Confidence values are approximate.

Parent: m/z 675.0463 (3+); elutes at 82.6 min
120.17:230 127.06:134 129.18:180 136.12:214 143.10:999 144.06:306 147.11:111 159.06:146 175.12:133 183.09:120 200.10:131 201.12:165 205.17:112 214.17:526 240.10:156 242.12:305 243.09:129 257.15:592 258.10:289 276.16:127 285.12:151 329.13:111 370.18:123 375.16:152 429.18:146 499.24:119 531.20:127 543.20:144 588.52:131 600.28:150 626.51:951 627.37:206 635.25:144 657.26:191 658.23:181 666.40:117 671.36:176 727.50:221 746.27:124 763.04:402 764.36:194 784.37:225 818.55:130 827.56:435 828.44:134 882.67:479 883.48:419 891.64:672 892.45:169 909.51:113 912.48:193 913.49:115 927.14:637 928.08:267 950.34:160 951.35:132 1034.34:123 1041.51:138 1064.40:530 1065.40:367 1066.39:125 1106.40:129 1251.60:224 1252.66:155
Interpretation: (cam)-IAQEASDPLEKLQAALLR
Assignment confidence: 0.85
Mods: carbamidomethylation on the N-terminus; Elemental formula: C88H151N25O29; Bonds covered: 14 of 17; Organism: Exaiptasia diaphana; Order not fixed by the main ion series: P8-L9
Identified fragments: {"143.10": "a1", "175.12": "y1", "201.12": "y3^2", "214.17": "a2", "242.12": "b2", "370.18": "b3", "499.24": "b4", "543.20": "y5", "626.51": "y11^2", "657.26": "b6", "671.36": "y6", "727.50": "y13^2", "763.04": "y14^2", "784.37": "y7", "818.55": "y15-H2O^2", "827.56": "y15^2", "891.64": "y16^2", "912.48": "y8", "913.49": "y8 M+1", "927.14": "y17^2", "1041.51": "y9", "1251.60": "y11", "1252.66": "y11 M+1"}

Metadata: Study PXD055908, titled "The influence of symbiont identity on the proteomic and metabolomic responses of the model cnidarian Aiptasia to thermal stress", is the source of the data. The analysed material came from Exaiptasia diaphana. Digestion enzyme: trypsin. Tandem mass spectra were obtained on Orbitrap Fusion Lumos by means of HCD fragmentation. Fragment m/z values are accurate only to about 0.5.